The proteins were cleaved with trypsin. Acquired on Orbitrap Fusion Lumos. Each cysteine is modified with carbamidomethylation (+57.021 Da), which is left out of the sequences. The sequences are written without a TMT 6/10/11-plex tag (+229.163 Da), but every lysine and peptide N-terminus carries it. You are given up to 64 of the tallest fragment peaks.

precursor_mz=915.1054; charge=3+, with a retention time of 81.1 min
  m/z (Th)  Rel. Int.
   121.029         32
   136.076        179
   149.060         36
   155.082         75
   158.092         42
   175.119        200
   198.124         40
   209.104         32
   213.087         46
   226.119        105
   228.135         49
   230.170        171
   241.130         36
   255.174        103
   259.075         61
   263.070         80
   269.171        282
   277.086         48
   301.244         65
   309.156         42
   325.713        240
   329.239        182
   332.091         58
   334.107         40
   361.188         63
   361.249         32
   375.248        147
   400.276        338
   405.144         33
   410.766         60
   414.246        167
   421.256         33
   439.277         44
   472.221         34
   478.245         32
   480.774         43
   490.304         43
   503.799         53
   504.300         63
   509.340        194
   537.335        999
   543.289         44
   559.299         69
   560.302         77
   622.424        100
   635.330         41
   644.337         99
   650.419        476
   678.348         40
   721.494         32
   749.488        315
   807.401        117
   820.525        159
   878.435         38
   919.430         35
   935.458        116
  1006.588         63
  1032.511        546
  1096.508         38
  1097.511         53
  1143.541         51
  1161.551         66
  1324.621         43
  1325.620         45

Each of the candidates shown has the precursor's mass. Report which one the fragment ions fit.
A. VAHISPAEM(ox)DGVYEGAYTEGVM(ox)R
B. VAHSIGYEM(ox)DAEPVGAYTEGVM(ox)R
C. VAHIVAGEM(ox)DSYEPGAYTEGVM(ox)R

Candidate C. Number of matched b and y ions: 8 for A, 7 for B and 17 for C.

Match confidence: 0.99
Peak assignments: 175.119 [y1], 478.245 [y4], 1096.508 [y10], 329.239 [b1], 400.276 [b2], 537.335 [b3], 269.171 [b3(2+)], 650.419 [b4], 325.713 [b4(2+)], 749.488 [b5], 375.248 [b5(2+)], 820.525 [b6], 410.766 [b6(2+)], 439.277 [b7(2+)], 1006.588 [b8], 503.799 [b8(2+)], 678.348 [b11(2+)], 158.092 [y1-NH3], 414.246 [y4-CH4SO], 543.289 [y5-CH4SO], 644.337 [y6-CH4SO], 807.401 [y7-CH4SO], 878.435 [y8-CH4SO], 935.458 [y9-CH4SO], 1032.511 [y10-CH4SO], 1161.551 [y11-CH4SO], 1324.621 [y12-CH4SO], 301.244 [a1], 509.340 [a3], 622.424 [a4], 721.494 [a5], 155.082 [internal-PG], 209.104 [internal-AH], 226.119 [internal-PGA], 228.135 [internal-VAG], 259.075 [internal-EM(ox)-H2O], 263.070 [internal-M(ox)D], 277.086 [internal-EM(ox)], 334.107 [internal-GEM(ox)], 405.144 [internal-AGEM(ox)], 421.256 [internal-AHIV], 136.076 [immonium Y], 230.170 [tag ion], 504.300 [b8(2+)+i], 1325.620 [y12-CH4SO+i]